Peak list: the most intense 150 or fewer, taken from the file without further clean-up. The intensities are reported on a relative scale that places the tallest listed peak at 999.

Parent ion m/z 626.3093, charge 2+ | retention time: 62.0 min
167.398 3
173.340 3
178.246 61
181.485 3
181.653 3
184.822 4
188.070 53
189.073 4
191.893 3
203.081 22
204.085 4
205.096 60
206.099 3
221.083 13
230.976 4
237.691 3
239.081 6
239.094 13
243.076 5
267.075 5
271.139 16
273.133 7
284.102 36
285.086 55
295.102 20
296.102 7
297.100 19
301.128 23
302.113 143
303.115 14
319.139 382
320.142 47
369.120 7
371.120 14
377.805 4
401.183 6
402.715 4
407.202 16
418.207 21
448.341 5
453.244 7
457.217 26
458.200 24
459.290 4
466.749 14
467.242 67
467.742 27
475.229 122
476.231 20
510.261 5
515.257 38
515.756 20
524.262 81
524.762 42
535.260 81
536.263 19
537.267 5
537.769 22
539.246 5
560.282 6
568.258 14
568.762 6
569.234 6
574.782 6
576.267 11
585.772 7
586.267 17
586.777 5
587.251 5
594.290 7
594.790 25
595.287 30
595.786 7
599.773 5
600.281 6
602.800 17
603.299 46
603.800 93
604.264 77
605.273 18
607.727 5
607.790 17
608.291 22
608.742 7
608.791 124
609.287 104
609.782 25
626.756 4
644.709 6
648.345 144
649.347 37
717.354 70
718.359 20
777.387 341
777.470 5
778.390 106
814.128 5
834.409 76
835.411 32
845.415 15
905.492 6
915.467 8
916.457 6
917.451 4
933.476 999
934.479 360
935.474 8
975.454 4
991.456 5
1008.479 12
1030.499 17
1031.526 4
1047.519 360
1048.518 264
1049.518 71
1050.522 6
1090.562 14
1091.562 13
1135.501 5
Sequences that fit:
1. RSYQLEGVNW, confident, 99%
Monoisotopic mass: 1250.6044 Da; Explained intensity: 77%; From protein: Chromodomain-helicase-DNA-binding protein 1-like (CHD1L, Q86WJ1); Location: 47-56; Protein's organism: Homo sapiens; Neutral mass: 1250.604 Da; Residues the ladder does not order: R1-S2
Ions assigned: y1 = 205.096, y1 iso1 = 206.099, int GVN = 271.139, y2-H2O = 301.128, y2-NH3 = 302.113, y2-NH3 iso1 = 303.115, y2 = 319.139, y2 iso1 = 320.142, y3-NH3 = 401.183, b3 = 407.202, y3 = 418.207, y4-H2O = 457.217, y4-NH3 = 458.200, b8^2 = 467.242, b8^2 iso1 = 467.742, y4 = 475.229, y4 iso1 = 476.231, b9-H2O^2 = 515.257, b9-H2O^2 iso1 = 515.756, b9^2 = 524.262, b9^2 iso1 = 524.762, b4 = 535.260, b4 iso1 = 536.263, b4 iso2 = 537.267, b5 = 648.345, b5 iso1 = 649.347, y6 = 717.354, y6 iso1 = 718.359, b6 = 777.387, b6 iso1 = 778.390, b7 = 834.409, b7 iso1 = 835.411, y7 = 845.415, b8-H2O = 915.467, b8-NH3 = 916.457, b8 = 933.476, b8 iso1 = 934.479, y8-NH3 = 991.456, y8 = 1008.479, b9-NH3 = 1030.499, b9 = 1047.519, b9 iso1 = 1048.518, b9 iso2 = 1049.518, b9 iso3 = 1050.522

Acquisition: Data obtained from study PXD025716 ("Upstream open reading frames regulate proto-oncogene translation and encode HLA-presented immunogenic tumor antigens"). In terms of species, the sample is from Homo sapiens. Sample conditions: material: CD34-enriched hematopoietic progenitor cells from mobilized blood; clinical group: benign (no hematological malignancy); extract: HLA class I peptides (W6/32 immunoaffinity); method: nano-LC-MS/MS, Orbitrap Fusion Lumos, CID, positive. A protease was not used on the sample before the peptides were measured. Peptide fragmentation: CID.